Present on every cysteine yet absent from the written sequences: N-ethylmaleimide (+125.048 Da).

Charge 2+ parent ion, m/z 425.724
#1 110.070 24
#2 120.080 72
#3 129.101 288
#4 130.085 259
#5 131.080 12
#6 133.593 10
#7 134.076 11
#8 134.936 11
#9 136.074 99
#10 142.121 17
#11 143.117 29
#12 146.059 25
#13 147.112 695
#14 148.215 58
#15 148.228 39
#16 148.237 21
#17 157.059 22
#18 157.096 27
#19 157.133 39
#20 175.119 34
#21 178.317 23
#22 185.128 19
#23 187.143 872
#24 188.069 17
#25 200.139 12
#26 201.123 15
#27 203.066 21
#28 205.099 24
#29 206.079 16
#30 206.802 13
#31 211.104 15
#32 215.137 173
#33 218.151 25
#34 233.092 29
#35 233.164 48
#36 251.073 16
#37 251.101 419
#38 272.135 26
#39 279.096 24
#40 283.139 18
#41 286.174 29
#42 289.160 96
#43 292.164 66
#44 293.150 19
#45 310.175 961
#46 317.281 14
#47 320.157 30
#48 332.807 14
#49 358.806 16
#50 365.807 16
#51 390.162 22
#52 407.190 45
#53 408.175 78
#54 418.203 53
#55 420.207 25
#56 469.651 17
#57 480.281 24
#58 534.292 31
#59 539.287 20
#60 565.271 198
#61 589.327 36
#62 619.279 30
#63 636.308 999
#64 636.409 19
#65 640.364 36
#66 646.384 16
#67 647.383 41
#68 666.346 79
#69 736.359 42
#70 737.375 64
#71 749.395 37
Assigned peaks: imm F (120.08) | y1 (175.12) | a2 (187.14) | b2 (215.14) | y2-NH3 (272.14) | y4^2+ (283.14) | b3 (286.17) | y2 (289.16) | y3 (418.20) | y4 (565.27) | y5-NH3 (619.28) | y5 (636.31) | y6 (749.40)
Top hit: TLAFENR
Estimated probability: 99%
Calculated mass: 849.4345 Da | Matched intensity: 39% | Backbone bonds with an ion: 6 of 6 | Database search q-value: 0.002

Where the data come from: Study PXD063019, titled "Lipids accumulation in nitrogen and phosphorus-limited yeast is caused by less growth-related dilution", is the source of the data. The study's record names Yarrowia lipolytica and Rhodotorula toruloides. Sample conditions: strain: IFO0880; material: cells; method: label-free data-dependent acquisition, Orbitrap Fusion Lumos. Protease: trypsin. The method of fragmentation was HCD.